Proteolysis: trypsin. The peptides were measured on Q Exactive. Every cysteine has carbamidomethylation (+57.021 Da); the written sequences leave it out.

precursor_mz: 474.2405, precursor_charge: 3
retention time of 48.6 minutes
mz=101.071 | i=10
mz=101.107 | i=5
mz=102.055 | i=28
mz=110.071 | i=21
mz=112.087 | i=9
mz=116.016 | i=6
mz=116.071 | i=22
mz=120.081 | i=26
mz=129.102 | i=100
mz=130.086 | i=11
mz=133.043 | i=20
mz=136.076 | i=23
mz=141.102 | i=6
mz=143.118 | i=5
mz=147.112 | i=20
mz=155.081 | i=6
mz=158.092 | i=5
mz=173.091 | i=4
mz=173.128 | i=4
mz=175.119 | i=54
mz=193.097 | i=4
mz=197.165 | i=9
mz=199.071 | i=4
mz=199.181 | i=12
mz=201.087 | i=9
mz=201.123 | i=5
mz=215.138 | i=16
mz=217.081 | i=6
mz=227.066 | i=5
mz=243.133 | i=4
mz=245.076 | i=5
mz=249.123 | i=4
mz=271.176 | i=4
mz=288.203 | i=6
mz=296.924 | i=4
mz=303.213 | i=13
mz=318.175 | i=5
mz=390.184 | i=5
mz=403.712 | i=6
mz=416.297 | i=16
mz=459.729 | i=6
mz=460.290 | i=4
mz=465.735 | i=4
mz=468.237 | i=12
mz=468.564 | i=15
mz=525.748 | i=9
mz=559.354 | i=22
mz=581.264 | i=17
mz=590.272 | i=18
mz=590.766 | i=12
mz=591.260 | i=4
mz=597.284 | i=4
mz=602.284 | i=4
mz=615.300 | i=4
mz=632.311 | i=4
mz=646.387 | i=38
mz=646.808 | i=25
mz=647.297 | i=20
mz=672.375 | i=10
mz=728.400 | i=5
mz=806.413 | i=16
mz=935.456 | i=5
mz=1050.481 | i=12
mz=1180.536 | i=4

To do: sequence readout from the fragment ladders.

The precursor, m/z 474.2405 with charge state 3+, has neutral mass 1419.700 Da.

The y ions, taken from the C-terminus, build up from water plus a proton (19.018):
y1 175.119: +156.101 = R
y2 303.213: +128.094 = K
y3 416.297: +113.084 = L/I
y4 559.354: +143.057 = E(+14.02)
y5 646.387: +87.033 = S
y6 806.413: +160.026 = C(+57.02)
y7 935.456: +129.043 = E
y8 1050.481: +115.025 = D
MH+ exceeds the last y ion by 370.23, corresponding to a stretch of undetermined residues

Reading, N- to C-terminus: {370.23}DECSE(+14.02)LKR (unresolved stretches are given as masses). L = Leu or Ile.

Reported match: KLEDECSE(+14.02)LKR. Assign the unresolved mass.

- KLE: calculated 370.222, observed 370.23
Its calculated mass is 1419.703 Da, and the precursor gives 1419.700.

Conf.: 0.90
Assigned peaks:
- 175.119: y1+
- 646.387: y5+
- 102.055: E immonium
- 646.808: y10++
- 559.354: y4+
- 133.043: C(cam) immonium
- 590.272: y9++
- 581.264: y9-H2O++
- 806.413: y6+
- 416.297: y3+
- 468.564: precursor-NH3+++
- 303.213: y2+
- 1050.481: y8+
- 468.237: y7++
- 525.748: y8++
- 112.087: R-NH3 immonium
- 403.712: y6++
- 459.729: y7-NH3++
- 935.456: y7+
- 101.107: a1+
- 158.092: y1-NH3+
- 597.284: b5-H2O+
- 271.176: y4-H2O++
- 615.300: b5+